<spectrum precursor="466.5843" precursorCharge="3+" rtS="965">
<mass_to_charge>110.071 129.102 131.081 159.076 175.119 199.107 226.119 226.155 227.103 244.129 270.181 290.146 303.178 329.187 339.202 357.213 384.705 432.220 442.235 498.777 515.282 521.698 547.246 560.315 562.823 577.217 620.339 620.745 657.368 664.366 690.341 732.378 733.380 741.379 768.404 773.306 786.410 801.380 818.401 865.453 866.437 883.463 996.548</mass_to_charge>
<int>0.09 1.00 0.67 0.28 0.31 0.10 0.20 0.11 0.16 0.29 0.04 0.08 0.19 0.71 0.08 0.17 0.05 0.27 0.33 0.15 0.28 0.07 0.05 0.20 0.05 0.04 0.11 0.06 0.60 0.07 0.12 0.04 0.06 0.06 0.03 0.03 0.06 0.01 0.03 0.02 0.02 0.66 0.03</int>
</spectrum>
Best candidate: SADKIPEPKEQR (confident)
Elemental formula: C59H100N18O21 | Calculated mass: 1396.7310 Da | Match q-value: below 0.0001 | Measured neutral mass: 1396.731 Da
Fragment annotation: 175.119 y1; 303.178 y2; 432.220 y3; 560.315 y4; 657.368 y5; 329.187 y5^2; 786.410 y6; 883.463 y7; 442.235 y7^2; 996.548 y8; 498.777 y8^2; 562.823 y9^2; 620.339 y10^2; 159.076 b2; 515.282 b5; 741.379 b7; 768.404 y6-H2O; 384.705 y6-H2O^2; 865.453 y7-H2O; 866.437 y7-NH3; 131.081 a2; 199.107 internal PE-CO; 226.155 internal PK; 227.103 internal PE; 244.129 internal DK; 357.213 internal DKI

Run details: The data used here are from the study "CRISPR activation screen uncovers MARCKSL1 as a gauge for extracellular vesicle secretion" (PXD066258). The sample comes from Homo sapiens. The proteins were cleaved with trypsin. The method of fragmentation was HCD.